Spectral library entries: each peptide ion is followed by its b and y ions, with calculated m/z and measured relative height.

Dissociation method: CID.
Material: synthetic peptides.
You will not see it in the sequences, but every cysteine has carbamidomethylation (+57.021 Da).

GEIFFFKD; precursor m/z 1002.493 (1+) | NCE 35
300.1554, 6 [b3] | 409.2082, 24 [y3] | 447.2238, 24 [b4] | 556.2766, 39 [y4] | 594.2922, 45 [b5] | 703.3450, 40 [y5] | 741.3607, 100 [b6] | 816.4291, 75 [y6] | 869.4556, 37 [b7] | 945.4716, 16 [y7]

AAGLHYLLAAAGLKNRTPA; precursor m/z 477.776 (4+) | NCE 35
420.2423, 2 [b8^2+] | 428.7536, 1 [y8^2+] | 450.2459, 1 [b5] | 464.2722, 2 [y9^2+] | 499.7907, 3 [y10^2+] | 532.6387, 3 [y15^3+] | 535.3093, 8 [y11^2+] | 570.3334, 2 [y16^3+] | 589.3406, 100 [y17^3+] | 591.8513, 4 [y12^2+]
613.3093, 20 [b6]

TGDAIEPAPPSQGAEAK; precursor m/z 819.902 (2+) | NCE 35
274.1034, 2 [b3] | 345.1405, 4 [b4] | 442.7273, 5 [y9^2+] | 458.2245, 9 [b5] | 475.2511, 2 [y5] | 478.2458, 2 [y10^2+] | 526.7722, 2 [y11^2+] | 587.2672, 24 [b6] | 591.2935, 3 [y12^2+] | 603.3097, 2 [y6]
647.8355, 2 [y13^2+] | 683.3541, 2 [y14^2+] | 684.3199, 2 [b7] | 690.3417, 3 [y7] | 740.8676, 2 [y15^2+] | 755.3570, 26 [b8] | 769.3783, 1 [y16^2+] | 787.3945, 30 [y8] | 852.4098, 5 [b9] | 884.4472, 40 [y9]
955.4843, 4 [y10] | 1052.5371, 100 [y11] | 1164.5531, 3 [b12] | 1181.5797, 32 [y12] | 1292.6117, 2 [b14] | 1294.6637, 2 [y13] | 1421.6543, 2 [b15] | 1492.6914, 2 [b16]

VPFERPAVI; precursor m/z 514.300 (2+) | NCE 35
197.1284, 3 [b2] | 231.1703, 1 [y2] | 302.2074, 1 [y3] | 399.2602, 8 [y4] | 416.2398, 5 [y7^2+] | 448.7531, 13 [b8^2+] | 464.7662, 100 [y8^2+] | 473.2395, 2 [b4] | 555.3613, 3 [y5] | 629.3406, 2 [b5]
684.4039, 6 [y6] | 797.4304, 3 [b7] | 831.4723, 17 [y7] | 896.4988, 3 [b8] | 928.5251, 3 [y8]

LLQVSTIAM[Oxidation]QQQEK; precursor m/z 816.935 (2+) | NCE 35
276.1554, 1 [y2] | 355.2340, 26 [b3] | 404.2140, 3 [y3] | 439.7055, 3 [y7^2+] | 454.3024, 12 [b4] | 496.2475, 6 [y8^2+] | 532.2725, 7 [y4] | 541.3344, 18 [b5] | 546.7713, 2 [y9^2+] | 590.2874, 7 [y10^2+]
639.8215, 11 [y11^2+] | 642.3821, 20 [b6] | 660.3311, 17 [y5] | 703.8508, 56 [y12^2+] | 755.4662, 45 [b7] | 760.3929, 14 [y13^2+] | 807.3665, 100 [y6] | 826.5033, 2 [b8] | 878.4036, 89 [y7] | 973.5387, 12 [b9]
991.4877, 38 [y8] | 1092.5354, 67 [y9] | 1101.5973, 9 [b10] | 1179.5674, 49 [y10] | 1229.6559, 6 [b11] | 1278.6359, 39 [y11] | 1357.7144, 7 [b12] | 1486.7570, 18 [b13]

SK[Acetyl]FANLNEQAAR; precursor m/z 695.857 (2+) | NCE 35
246.1561, 12 [y2] | 258.1448, 26 [b2] | 317.1932, 18 [y3] | 401.2143, 1 [y7^2+] | 405.2133, 43 [b3] | 445.2518, 28 [y4] | 458.2358, 4 [y8^2+] | 476.2504, 19 [b4] | 537.7643, 2 [b9^2+] | 567.2885, 16 [y10^2+]
573.2829, 24 [b10^2+] | 574.2944, 27 [y5] | 590.2933, 13 [b5] | 608.8015, 2 [b11^2+] | 652.3413, 7 [y11^2+] | 688.3373, 77 [y6] | 703.3774, 12 [b6] | 801.4213, 34 [y7] | 817.4203, 10 [b7] | 915.4643, 62 [y8]
946.4629, 19 [b8] | 986.5014, 59 [y9] | 1074.5215, 11 [b9] | 1133.5698, 100 [y10] | 1145.5586, 12 [b10] | 1216.5957, 19 [b11]

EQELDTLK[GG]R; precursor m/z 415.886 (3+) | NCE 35
175.1190, 5 [y1] | 209.1321, 7 [y2^2+] | 265.6741, 8 [y3^2+] | 316.1979, 23 [y4^2+] | 373.7114, 100 [y5^2+] | 387.1510, 2 [b3] | 430.2534, 31 [y6^2+] | 494.7747, 24 [y7^2+] | 500.2351, 2 [b4] | 530.3409, 5 [y3]
536.2695, 1 [b8^2+] | 615.2620, 2 [b5] | 631.3886, 2 [y4] | 716.3098, 2 [b6]

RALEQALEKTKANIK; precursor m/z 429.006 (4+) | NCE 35
130.6021, 2 [y2^2+] | 147.1128, 1 [y1] | 171.1184, 1 [b3^2+] | 228.1455, 6 [b2] | 235.6397, 2 [b4^2+] | 260.1969, 1 [y2] | 268.1764, 2 [y7^3+] | 299.6690, 7 [b5^2+] | 335.1876, 6 [b6^2+] | 337.7134, 3 [y6^2+]
341.2296, 27 [b3] | 348.8853, 12 [y9^3+] | 372.5643, 15 [y10^3+] | 374.2398, 2 [y3] | 391.7296, 2 [b7^2+] | 401.7609, 11 [y7^2+] | 415.2505, 12 [y11^3+] | 445.2769, 3 [y4] | 447.2613, 13 [b12^3+] | 466.2822, 15 [y8^2+]
470.2722, 28 [b4] | 485.2756, 2 [b13^3+] | 495.9594, 3 [y13^3+] | 519.6384, 3 [y14^3+] | 520.2984, 3 [b9^2+] | 522.8242, 100 [y9^2+] | 558.3428, 57 [y10^2+] | 570.8222, 2 [b10^2+] | 598.3307, 16 [b5] | 622.3721, 11 [y11^2+]
634.8697, 3 [b11^2+] | 669.3679, 18 [b6] | 670.3882, 6 [b12^2+] | 674.4196, 3 [y6] | 686.8934, 1 [y12^2+]

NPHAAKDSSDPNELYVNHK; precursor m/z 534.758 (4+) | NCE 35
166.4325, 1 [y4^3+] | 175.0846, 2 [b3^2+] | 199.6110, 1 [y3^2+] | 207.1152, 1 [b6^3+] | 212.1030, 4 [b2] | 245.4575, 2 [b7^3+] | 249.1452, 4 [y4^2+] | 258.4817, 2 [y6^3+] | 284.1717, 2 [y2] | 301.4959, 2 [y7^3+]
303.4789, 1 [b9^3+] | 310.1692, 25 [b6^2+] | 330.6768, 13 [y5^2+] | 339.5102, 12 [y8^3+] | 341.8212, 4 [b10^3+] | 349.1619, 2 [b3] | 367.6826, 27 [b7^2+] | 371.8611, 2 [y9^3+] | 374.1721, 3 [b11^3+] | 387.2189, 21 [y6^2+]
398.2146, 11 [y3] | 410.2034, 3 [y10^3+] | 411.1987, 38 [b8^2+] | 412.1864, 6 [b12^3+] | 420.1990, 4 [b4] | 439.2141, 4 [y11^3+] | 451.7402, 4 [y7^2+] | 454.7147, 12 [b9^2+] | 455.2006, 13 [b13^3+] | 468.2248, 5 [y12^3+]
491.2361, 8 [b5] | 492.8953, 8 [b14^3+] | 497.2831, 57 [y4] | 506.5671, 100 [y13^3+] | 508.7616, 18 [y8^2+] | 512.2281, 36 [b10^2+] | 547.2498, 2 [b15^3+] | 549.2654, 4 [y14^3+] | 557.2880, 74 [y9^2+] | 560.7545, 5 [b11^2+]
572.9445, 3 [y15^3+] | 580.2725, 2 [b16^3+] | 596.6235, 6 [y16^3+] | 614.8015, 22 [y10^2+] | 617.7760, 14 [b12^2+] | 618.2869, 9 [b17^3+] | 619.3311, 8 [b6] | 642.3098, 11 [y17^3+] | 658.3175, 51 [y11^2+] | 660.3464, 77 [y5]
663.9731, 14 [b18^3+] | 674.6607, 20 [y18^3+] | 682.2973, 99 [b13^2+] | 701.8335, 46 [y12^2+] | 734.3580, 6 [b7] | 738.8393, 38 [b14^2+] | 759.3470, 38 [y13^2+] | 773.4304, 13 [y6] | 820.3710, 7 [b15^2+] | 821.3900, 4 [b8]
902.4730, 3 [y7] | 1023.4490, 4 [b10]

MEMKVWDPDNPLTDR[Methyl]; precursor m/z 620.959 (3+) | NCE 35
189.1346, 9 [y1] | 259.6503, 4 [y4^2+] | 261.0904, 19 [b2] | 304.1616, 6 [y2] | 308.1767, 43 [y5^2+] | 310.1508, 2 [b5^2+] | 365.1981, 25 [y6^2+] | 392.1308, 6 [b3] | 403.1904, 16 [b6^2+] | 405.2092, 28 [y3]
422.7116, 3 [y7^2+] | 460.7039, 28 [b7^2+] | 471.2380, 82 [y8^2+] | 509.2303, 8 [b8^2+] | 518.2933, 32 [y4] | 520.2258, 15 [b4] | 528.7515, 49 [y9^2+] | 566.7437, 33 [b9^2+] | 615.3461, 82 [y5] | 671.3253, 7 [y11^2+]
672.2916, 18 [b11^2+] | 728.8336, 6 [b12^2+] | 729.3890, 38 [y6] | 735.3728, 13 [y12^2+] | 779.3574, 14 [b13^2+] | 800.8931, 100 [y13^2+] | 805.3735, 29 [b6] | 836.8709, 9 [b14^2+] | 844.4159, 8 [y7] | 865.4143, 55 [y14^2+]
920.4005, 66 [b7] | 941.4687, 25 [y8] | 1056.4956, 10 [y9] | 1132.4802, 18 [b9] | 1246.5231, 25 [b10]